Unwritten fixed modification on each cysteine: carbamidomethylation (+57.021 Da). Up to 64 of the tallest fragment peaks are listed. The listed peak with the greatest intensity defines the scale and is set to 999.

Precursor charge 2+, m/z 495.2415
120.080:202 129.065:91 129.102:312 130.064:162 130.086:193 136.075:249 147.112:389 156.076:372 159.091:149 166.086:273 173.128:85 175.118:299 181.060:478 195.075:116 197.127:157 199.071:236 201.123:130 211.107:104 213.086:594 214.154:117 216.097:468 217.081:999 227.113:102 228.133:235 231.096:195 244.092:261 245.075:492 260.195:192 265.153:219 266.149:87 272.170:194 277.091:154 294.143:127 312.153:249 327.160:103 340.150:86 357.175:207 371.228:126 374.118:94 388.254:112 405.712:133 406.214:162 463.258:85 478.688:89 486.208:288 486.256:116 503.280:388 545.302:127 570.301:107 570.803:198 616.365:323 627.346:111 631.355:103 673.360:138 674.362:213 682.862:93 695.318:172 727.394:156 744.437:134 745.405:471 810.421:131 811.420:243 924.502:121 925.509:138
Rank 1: DEEIDQLK (99%)
Formula: C41H68N10O18
Calculated monoisotopic mass: 988.4713 Da
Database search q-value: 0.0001
Observed mass: 988.468 Da
Interpreted peaks: 147.112 [y1+], 260.195 [y2+], 388.254 [y3+], 503.280 [y4+], 616.365 [y5+], 745.405 [y6+], 245.075 [b2+], 374.118 [b3+], 129.102 [y1-H2O+], 130.086 [y1-NH3+], 371.228 [y3-NH3+], 486.256 [y4-NH3+], 727.394 [y6-H2O+], 217.081 [a2+], 357.175 [int. IDQ]

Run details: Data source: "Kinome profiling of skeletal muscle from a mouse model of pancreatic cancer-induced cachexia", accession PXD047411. The sample analysed here came from Mus musculus. Quadriceps lysate (1 mg protein) enriched on multiplexed kinase inhibitor beads, then reduced, alkylated and digested with trypsin; C18 cleanup; nanoLC C18 120-min gradient; Orbitrap data-dependent acquisition with HCD. The sample: strain: C57BL/6J; material: quadriceps muscle; extract: multiplexed kinase inhibitor bead enrichment. The enzyme used for digestion was trypsin. MS/MS on Q Exactive HF, fragmentation by HCD.